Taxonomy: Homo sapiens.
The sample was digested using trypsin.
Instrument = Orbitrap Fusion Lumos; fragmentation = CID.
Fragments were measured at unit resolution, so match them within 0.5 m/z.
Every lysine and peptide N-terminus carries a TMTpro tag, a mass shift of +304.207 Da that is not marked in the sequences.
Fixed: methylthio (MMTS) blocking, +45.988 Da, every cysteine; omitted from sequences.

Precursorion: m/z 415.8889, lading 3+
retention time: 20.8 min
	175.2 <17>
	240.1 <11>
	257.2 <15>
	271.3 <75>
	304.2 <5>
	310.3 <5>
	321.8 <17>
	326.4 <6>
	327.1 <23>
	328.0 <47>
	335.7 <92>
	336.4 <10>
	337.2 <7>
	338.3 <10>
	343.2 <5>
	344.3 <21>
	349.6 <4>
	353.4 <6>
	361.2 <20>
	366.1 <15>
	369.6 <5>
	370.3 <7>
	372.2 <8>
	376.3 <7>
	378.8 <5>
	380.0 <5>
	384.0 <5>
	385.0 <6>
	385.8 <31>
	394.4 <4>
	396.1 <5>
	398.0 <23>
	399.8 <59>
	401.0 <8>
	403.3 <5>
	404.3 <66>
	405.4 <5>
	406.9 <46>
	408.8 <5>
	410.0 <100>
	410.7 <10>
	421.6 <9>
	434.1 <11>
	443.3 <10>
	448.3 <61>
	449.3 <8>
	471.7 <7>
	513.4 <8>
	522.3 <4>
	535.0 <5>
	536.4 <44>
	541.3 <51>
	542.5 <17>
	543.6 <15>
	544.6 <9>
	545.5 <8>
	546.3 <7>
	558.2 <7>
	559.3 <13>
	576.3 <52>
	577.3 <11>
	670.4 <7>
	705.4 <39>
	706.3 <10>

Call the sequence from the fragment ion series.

Precursor at m/z 415.8889 and 3+, hence neutral mass 1244.645 Da.

Beginning at water plus a proton (19.018), read the y ions from the C-terminus:
y1 175.2: +156.2 = R
y2 304.2: +129.0 = E
y3 361.2: +57.0 = G
y4 448.3: +87.1 = S
y5 576.3: +128.0 = Q
y6 705.4: +129.1 = E
How far from the last y ion to MH+? 540.3 = a gap, perhaps C(+45.99) + S, or H + V, after taking off the terminal +304.21

b ions read from the N-terminal end; the starting point is a proton (1.007):
b1 404.3: +403.3 = V with the terminal +304.21
b2 541.3: +137.0 = H
b3 670.4: +129.1 = E

Sequence matched: VHEQSGER (theoretical mass 1244.643 Da).

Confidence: 0.99
What each peak is: precursor-H2O(3+) at 410.0, b3(2+) at 335.7, b2(2+) at 271.3, b1 at 404.3, y4 at 448.3, b4(2+) at 399.8, y5 at 576.3, b2 at 541.3, b7(2+) at 536.4, y6 at 705.4, y3 at 361.2, y1 at 175.2, b2 13C at 542.5, y5-NH3 at 559.3, y5 13C at 577.3, b5(2+) at 443.3, y6 13C at 706.3, y7(2+) at 421.6, y4 13C at 449.3, a2 at 513.4, b3 at 670.4, a1 at 376.3, y5-H2O at 558.2, y6(2+) at 353.4, b1 13C at 405.4, y2 at 304.2, y3-H2O at 343.2